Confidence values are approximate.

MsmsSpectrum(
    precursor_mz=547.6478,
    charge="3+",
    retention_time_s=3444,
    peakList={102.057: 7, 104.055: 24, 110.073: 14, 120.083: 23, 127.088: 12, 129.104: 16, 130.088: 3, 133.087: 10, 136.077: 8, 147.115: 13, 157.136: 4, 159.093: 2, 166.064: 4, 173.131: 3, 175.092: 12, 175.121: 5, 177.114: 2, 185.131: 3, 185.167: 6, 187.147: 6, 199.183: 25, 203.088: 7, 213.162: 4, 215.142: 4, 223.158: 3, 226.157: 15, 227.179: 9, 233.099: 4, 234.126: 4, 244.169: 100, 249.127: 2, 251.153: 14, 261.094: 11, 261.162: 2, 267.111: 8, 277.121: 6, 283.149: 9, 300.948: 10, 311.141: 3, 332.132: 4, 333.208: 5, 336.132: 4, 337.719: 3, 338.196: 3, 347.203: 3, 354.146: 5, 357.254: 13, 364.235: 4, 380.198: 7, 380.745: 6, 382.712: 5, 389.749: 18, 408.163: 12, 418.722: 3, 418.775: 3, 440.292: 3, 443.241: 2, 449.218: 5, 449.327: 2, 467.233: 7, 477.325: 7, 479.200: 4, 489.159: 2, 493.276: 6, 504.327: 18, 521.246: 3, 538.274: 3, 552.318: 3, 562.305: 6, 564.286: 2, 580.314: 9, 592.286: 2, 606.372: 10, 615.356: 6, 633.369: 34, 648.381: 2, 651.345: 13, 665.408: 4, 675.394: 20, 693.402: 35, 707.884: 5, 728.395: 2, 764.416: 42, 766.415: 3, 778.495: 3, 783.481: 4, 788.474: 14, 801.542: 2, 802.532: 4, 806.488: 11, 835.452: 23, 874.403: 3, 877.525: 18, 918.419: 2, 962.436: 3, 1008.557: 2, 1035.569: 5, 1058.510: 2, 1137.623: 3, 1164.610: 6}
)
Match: LLIHESIAMEFLPK
P(correct): 99%
PTMs: none | Matched intensity: 76% | From protein: Gamma-glutamyl phosphate reductase (proA, A0AB35FXQ0) | Protein's organism: Leuconostoc gelidum | Observed mass: 1639.922 Da | Order taken from the database: none
Assignments:
- 244.17: y2
- 764.42: y6
- 693.40: b6
- 633.37: y5
- 199.18: a2
- 104.06: imm(M)
- 835.45: y7
- 120.08: imm(F)
- 675.39: b6-H2O
- 504.33: y4
- 877.53: b8
- 129.10: y1-H2O
- 226.16: y2-H2O
- 251.15: int(IH)
- 788.47: b7-H2O
- 110.07: imm(H)
- 357.25: y3
- 651.35: y11^2+
- 147.12: y1
- 408.16: int(MEF)
- 175.09: int(AM-CO)
- 261.09: int(ME)
- 806.49: b7
- 606.37: b5
- 227.18: b2
- 267.11: int(HE)
- 477.33: b4
- 203.09: int(AM)
- 102.06: imm(E)
- 380.20: int(IHE)
- 467.23: int(IHES)
- 615.36: y5-H2O
- 1164.61: y10
- 277.12: int(EF)
- 382.71: y6^2+
- 707.88: y12^2+
- 1035.57: y9
- 354.15: int(HES)
- 479.20: int(AMEF)
- 332.13: int(AME)
- 233.10: int(ME-CO)
- 157.14: int(IA-CO)
- 665.41: a6
- 347.20: b6^2+
- 185.13: int(IA)
- 130.09: y1-NH3
- 1137.62: b10
- 778.50: a7
- 223.16: int(IH-CO)
- 338.20: b6-H2O^2+
- 449.33: a4
- 261.16: int(FL)
- 1008.56: b9
- 249.13: int(EF-CO)

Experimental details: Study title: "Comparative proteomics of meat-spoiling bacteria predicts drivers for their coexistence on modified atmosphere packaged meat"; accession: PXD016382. Experimental condition: material: bacterial cells; medium: meat simulation medium; time: exponential growth phase. The proteins had been digested by trypsin. The instrument in this experiment was Q Exactive HF-X; ions were fragmented by HCD.